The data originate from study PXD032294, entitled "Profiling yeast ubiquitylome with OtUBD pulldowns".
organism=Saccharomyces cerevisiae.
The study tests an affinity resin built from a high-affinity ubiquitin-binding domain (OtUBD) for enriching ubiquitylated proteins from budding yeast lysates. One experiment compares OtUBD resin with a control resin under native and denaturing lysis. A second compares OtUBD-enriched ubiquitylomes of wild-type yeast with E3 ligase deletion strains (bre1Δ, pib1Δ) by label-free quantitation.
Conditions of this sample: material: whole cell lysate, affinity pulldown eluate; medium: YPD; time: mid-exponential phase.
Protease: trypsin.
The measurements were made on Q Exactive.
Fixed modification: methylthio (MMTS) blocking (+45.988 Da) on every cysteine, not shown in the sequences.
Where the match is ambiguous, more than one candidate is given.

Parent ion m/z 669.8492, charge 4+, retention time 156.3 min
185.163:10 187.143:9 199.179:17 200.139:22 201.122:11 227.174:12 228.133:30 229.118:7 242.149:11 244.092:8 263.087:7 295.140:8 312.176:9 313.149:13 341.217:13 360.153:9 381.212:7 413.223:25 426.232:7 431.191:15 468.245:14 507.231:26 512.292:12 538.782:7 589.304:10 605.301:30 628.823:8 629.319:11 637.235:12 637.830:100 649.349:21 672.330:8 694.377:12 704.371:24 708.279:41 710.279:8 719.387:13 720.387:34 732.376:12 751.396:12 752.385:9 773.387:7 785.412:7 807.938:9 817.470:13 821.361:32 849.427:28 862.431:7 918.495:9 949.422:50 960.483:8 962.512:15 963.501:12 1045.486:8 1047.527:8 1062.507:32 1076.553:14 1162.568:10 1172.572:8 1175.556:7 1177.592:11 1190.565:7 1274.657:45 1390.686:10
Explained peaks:
  637.830 y11++
  949.422 b8+
  1274.657 y11+
  708.279 b6+
  720.387 y6+
  1062.507 b9+
  821.361 b7+
  228.133 internal IN
  849.427 y7+
  413.223 y3+
  200.139 internal IN-CO
  649.349 y5+
  199.179 internal II-CO
  962.512 y8+
  431.191 internal PFDA
  1076.553 y9+
  341.217 internal IIN
  313.149 internal PTN
  512.292 y4+
  227.174 internal II
  751.396 y13++
  694.377 y12++
  242.149 internal IQ
  1177.592 y10+
  629.319 y11-NH3++
  201.122 internal VT
  589.304 y10++
  807.938 y14++
  360.153 internal PFD
  312.176 y2+
  1045.486 b9-NH3+
  672.330 internal PFDAIQ
  628.823 y11-H2O++
  295.140 internal PTN-H2O
  426.232 internal NLPT
  538.782 y9++
Possible identities: {"KCPFDAIQIINLPTNLEAHVTHR": "firm, 99%"}
Modified residues: only the fixed ones | Molecular formula: C118H190N34O33S2 | Error: +0.0 ppm | Matched intensity: 70% | Bond coverage: 16 of 22 | From protein: Translation initiation factor RLI1 (RLI1, Q03195) | Measured neutral mass: 2675.368 Da